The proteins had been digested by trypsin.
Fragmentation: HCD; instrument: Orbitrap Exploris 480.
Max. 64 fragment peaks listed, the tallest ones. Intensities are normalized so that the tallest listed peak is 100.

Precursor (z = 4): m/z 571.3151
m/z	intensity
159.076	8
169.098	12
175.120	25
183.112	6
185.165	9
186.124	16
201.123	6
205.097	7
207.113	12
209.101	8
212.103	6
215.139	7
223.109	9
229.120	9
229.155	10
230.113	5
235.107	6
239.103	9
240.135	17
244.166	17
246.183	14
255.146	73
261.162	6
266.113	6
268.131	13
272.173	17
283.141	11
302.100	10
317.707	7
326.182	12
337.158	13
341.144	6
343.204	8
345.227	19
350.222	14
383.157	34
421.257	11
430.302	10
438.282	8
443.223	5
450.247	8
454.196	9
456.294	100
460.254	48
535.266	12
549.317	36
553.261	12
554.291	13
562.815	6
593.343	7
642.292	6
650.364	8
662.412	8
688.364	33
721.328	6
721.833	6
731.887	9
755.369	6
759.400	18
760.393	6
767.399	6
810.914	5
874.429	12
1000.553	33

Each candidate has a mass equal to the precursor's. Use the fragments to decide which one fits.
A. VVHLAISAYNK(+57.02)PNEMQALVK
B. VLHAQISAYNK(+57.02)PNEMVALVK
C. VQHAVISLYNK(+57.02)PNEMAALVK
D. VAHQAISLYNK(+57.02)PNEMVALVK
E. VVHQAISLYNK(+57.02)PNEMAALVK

B
b and y ions with a match: 2 for A, 11 for B, 2 for C, 6 for D and 2 for E.

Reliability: probable, 85%
Labelled peaks: 185.17 a(2); 229.16 y(2)-NH3; 246.18 y(2); 350.22 b(3); 421.26 b(4); 430.30 y(4); 549.32 b(5); 593.34 y(10)++; 650.36 y(11)++; 731.89 y(12)++; 767.40 y(13)++; 810.91 y(14)++; 1000.55 y(9)